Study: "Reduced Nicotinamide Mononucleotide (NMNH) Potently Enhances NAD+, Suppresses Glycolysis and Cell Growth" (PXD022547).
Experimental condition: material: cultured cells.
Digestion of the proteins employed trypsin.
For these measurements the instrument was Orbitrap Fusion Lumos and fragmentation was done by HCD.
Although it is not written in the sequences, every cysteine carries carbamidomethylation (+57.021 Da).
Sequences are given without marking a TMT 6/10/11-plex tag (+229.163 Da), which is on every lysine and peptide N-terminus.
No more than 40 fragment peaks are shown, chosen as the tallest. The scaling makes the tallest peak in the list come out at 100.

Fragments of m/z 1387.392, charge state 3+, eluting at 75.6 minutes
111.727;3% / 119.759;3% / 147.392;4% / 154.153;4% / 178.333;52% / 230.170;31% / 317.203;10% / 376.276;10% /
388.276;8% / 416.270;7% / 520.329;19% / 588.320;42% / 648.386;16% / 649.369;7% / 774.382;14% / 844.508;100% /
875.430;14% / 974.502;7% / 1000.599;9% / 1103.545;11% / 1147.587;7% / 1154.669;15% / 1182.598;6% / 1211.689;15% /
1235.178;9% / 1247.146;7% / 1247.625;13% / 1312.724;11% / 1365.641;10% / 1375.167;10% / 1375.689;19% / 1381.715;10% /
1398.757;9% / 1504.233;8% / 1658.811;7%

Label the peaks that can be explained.
844.51 y6, 588.32 b4, 230.17 intact tag, 520.33 y3, 648.39 y4, 1154.67 y10, 1211.69 y11, 774.38 b6, 875.43 b7, 1103.55 b9, 1312.72 y12, 1381.72 parent-NH3+++, 317.20 b1, 1365.64 b11, 1375.17 b23++, 376.28 y1, 1000.60 y8, 388.28 a2, 416.27 b2, 974.50 b8, 1658.81 b30++, 1182.60 b19++

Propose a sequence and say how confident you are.
SVGDGETVEFDVVEGEKGAEAANVTGPGGVPVQGSK
Probability: 99%
Competing matches: none close